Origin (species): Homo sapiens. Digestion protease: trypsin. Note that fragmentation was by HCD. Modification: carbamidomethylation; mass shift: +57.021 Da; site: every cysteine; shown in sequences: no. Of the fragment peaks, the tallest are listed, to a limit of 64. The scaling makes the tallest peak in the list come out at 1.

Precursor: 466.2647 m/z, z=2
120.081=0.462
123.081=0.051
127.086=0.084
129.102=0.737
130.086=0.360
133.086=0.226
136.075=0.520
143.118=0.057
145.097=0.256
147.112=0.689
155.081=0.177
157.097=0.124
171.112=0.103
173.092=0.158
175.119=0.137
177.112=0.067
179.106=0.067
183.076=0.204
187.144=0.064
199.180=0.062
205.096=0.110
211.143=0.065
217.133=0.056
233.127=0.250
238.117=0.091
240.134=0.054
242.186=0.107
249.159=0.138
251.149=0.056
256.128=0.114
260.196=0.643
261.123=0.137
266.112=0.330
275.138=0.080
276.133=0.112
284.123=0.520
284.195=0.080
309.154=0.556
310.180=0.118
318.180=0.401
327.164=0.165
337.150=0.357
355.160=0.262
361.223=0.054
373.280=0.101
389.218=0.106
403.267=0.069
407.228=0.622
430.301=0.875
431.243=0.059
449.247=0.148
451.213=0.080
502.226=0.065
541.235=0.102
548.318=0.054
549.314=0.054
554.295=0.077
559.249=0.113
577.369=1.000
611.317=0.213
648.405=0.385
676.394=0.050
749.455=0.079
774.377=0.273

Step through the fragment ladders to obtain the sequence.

Since the precursor at m/z 466.2647 has charge 2+, its neutral mass is 930.515 Da.

y ladder, read from the C-terminal end, beginning with water plus a proton (19.018):
y1 147.112: +128.094 = K
y2 260.196: +113.084 = L/I
y3 373.280: +113.084 = L/I
y4 430.301: +57.021 = G
y5 577.369: +147.068 = F
y6 648.405: +71.036 = A
y7 749.455: +101.050 = T
What is left from the last y ion to MH+: 182.07 = unidentified residues

b ladder (N-terminus first), start = proton (1.007):
b(n) 183.076: +182.069 = unidentified residues
b(n) 284.123: +101.047 = T
b(n) 355.160: +71.037 = A
b(n) 502.226: +147.066 = F
b(n) 559.249: +57.023 = G
Difference between MH+ less water and the last b ion: 354.26 = unidentified residues

What the steps support is [gap 182.069]TAFGLLK; they leave the rest open. Read L as L or I.

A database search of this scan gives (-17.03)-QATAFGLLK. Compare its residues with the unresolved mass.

182.069: (-17.03)-QA, 182.069 by calculation
Whole peptide: calculated 930.517 Da, measured 930.515.

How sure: 99%
What each peak is: immonium F (120.08), y1-H2O (129.10), y1-NH3 (130.09), internal-GL-CO (143.12), internal-AT-CO (145.10), y1 (147.11), a2 (155.08), internal-GL (171.11), internal-AT (173.09), b2 (183.08), internal-FG (205.10), y2-H2O (242.19), a3 (256.13), y2 (260.20), b3-H2O (266.11), internal-AFG (276.13), b3 (284.12), internal-GLL (284.20), internal-FGL (318.18), a4 (327.16), b4-H2O (337.15), b4 (355.16), y3 (373.28), internal-AFGL (389.22), y4 (430.30), b5 (502.23), b6-H2O (541.24), b6 (559.25), y5 (577.37), y6 (648.41), y7 (749.46)